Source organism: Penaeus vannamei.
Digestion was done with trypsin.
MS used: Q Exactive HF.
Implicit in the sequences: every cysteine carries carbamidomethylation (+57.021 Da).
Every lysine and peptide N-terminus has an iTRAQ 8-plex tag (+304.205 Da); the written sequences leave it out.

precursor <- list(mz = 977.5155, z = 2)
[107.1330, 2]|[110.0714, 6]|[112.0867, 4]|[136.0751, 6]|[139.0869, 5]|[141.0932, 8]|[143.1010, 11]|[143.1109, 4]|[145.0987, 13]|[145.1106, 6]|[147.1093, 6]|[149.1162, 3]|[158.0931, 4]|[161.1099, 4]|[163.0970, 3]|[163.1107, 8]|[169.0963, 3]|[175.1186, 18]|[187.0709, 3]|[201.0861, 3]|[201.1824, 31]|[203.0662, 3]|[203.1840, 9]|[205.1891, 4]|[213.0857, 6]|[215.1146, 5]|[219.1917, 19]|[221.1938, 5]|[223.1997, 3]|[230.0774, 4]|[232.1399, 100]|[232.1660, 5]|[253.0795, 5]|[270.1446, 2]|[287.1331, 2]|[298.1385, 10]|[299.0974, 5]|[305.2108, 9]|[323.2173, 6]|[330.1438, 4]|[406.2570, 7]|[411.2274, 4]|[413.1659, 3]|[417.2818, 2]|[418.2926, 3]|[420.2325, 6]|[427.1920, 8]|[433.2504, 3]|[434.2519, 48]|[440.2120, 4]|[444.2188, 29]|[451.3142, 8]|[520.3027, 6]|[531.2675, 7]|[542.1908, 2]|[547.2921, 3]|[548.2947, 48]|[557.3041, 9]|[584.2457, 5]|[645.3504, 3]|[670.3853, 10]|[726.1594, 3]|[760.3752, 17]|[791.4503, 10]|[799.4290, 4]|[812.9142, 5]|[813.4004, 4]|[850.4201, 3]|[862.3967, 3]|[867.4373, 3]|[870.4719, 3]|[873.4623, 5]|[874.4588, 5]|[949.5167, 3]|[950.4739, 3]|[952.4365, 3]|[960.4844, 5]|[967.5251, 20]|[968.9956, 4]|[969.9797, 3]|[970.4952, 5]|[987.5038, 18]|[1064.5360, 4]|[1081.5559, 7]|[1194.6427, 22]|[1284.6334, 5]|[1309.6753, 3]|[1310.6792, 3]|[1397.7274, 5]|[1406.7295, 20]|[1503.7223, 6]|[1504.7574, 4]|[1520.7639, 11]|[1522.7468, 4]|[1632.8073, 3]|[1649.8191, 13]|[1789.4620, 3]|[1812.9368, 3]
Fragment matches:
| m/z | ion |
|---|---|
| 175.1186 | y1 +R |
| 232.1399 | y2 +G |
| 444.2188 | y4 +PD |
| 557.3041 | y5 +I |
| 670.3853 | y6 +I |
| 799.4290 | y7 +E |
| 870.4719 | y8 +A |
| 967.5251 | y9 +P |
| 1081.5559 | y10 +N |
| 1194.6427 | y11 +L |
| 1309.6753 | y12 +D |
| 1406.7295 | y13 +P |
| 1520.7639 | y14 +N |
| 434.2519 | b1 +E |
| 548.2947 | b2 +N |
| 645.3504 | b3 +P |
| 760.3752 | b4 +D |
| 873.4623 | b5 +L |
| 987.5038 | b6 +N |
| 1284.6334 | b9 +PAE |
| 1397.7274 | b10 +I |
| 158.0931 | y1-17 |
| 215.1146 | y2-17 |
| 330.1438 | y3-17 |
| 427.1920 | y4-17 |
| 949.5167 | y9-18 |
| 1064.5360 | y10-17 |
| 1503.7223 | y14-17 |
| 531.2675 | b2-17 |
| 406.2570 | a1 |
| 520.3027 | a2 |
| 968.9956 | prec-17^2 |
| 169.0963 | internal PA |
| 201.0861 | internal AE |
| 213.0857 | internal PD |
| 298.1385 | internal PAE |
| 440.2120 | internal NPDL |
| 112.0867 | imm. R-17 |
| 305.2108 | intact tag |
| 874.4588 | b5 M+1 |
| 1310.6792 | y12 M+1 |
Shortlist:
#1 ENPDLNPAEIIPDGR	99%
Mods: only the fixed ones; Formula: C77[13C]7H136N23[15N]O29; Intensity explained: 62%; Bond coverage: 13 of 14; From protein: ubiquitinyl hydrolase 1 (C7M84_018396, A0A423SHS6); Residues: 600-614; Neutral mass: 1953.016 Da